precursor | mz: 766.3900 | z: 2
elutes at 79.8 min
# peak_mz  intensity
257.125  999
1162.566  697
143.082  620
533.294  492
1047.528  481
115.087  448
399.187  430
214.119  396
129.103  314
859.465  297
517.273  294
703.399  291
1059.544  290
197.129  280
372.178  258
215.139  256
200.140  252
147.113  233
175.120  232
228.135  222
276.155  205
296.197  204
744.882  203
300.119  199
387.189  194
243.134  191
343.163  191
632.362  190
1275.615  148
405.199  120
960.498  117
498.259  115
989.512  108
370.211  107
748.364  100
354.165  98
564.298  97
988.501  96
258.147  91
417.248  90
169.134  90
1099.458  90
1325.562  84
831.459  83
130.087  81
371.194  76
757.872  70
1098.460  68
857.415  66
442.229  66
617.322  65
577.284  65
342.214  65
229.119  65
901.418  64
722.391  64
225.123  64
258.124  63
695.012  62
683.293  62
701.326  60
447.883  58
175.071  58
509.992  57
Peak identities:
mz,ion
147.113,y1 +K
276.155,y2 +E
405.199,y3 +E
533.294,y4 +K
632.362,y5 +V
703.399,y6 +A
831.459,y7 +Q
960.498,y8 +E
1047.528,y9 +S
1162.566,y10 +D
143.082,b1 +[+43.0058]-V
257.125,b2 +N
370.211,b3 +L
129.103,y1-18
130.087,y1-17
258.147,y2-18
387.189,y3-18
683.293,b6-18
115.087,a1
342.214,a3
757.872,parent-17^2
200.140,NL-28 internal
228.135,NL internal
229.119,LD internal
343.163,NLD internal
Likeliest peptide: [+43.0058]-VNLDSEQAVKEEK (high, 90%)
Mods: carbamylation on the N-terminus; Molecular formula: C63H106N18O26; Monoisotopic mass: 1530.7526 Da; Precursor mass error: +8.4 ppm; Taxon: Homo sapiens; Precursor neutral mass: 1530.765 Da; Stretches of unproven order: none

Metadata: Sampled organism(s): Homo sapiens. Peptides were produced with trypsin as the protease. MS2 fragmentation method: HCD.